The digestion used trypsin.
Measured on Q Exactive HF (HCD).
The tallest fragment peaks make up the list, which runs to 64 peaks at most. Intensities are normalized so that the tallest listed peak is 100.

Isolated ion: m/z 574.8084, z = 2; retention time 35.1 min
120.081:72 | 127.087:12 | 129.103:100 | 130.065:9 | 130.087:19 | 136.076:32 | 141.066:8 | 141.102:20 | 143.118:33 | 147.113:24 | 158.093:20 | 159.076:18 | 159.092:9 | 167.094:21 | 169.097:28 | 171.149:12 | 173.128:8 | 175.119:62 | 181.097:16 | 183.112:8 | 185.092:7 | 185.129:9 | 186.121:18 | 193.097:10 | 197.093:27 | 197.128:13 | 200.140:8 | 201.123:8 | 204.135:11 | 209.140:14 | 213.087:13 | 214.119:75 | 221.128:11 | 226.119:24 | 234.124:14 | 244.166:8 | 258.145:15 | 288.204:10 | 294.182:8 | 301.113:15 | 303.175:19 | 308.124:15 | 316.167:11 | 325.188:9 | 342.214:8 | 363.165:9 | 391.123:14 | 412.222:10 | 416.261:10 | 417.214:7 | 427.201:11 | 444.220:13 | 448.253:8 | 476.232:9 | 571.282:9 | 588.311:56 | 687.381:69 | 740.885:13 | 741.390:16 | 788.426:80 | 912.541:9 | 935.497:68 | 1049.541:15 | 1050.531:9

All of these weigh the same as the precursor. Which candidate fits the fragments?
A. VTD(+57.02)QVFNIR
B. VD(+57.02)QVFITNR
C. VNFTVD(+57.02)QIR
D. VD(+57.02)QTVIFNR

Result: C, VNFTVD(+57.02)QIR. How many b and y ions match? 4 for A, 2 for B, 9 for C and 2 for D.

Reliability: 90%
Peaks accounted for: 120.081 imm. F, 158.093 y(1)-17, 173.128 internal-TV-28, 175.119 y(1), 183.112 internal-TV-18, 186.121 a(2), 197.093 b(2)-17, 201.123 internal-TV, 214.119 b(2), 288.204 y(2), 301.113 internal-D(+57.02)Q, 363.165 internal-NFT, 416.261 y(3), 571.282 y(4)-17, 588.311 y(4), 687.381 y(5), 788.426 y(6), 935.497 y(7), 1049.541 y(8)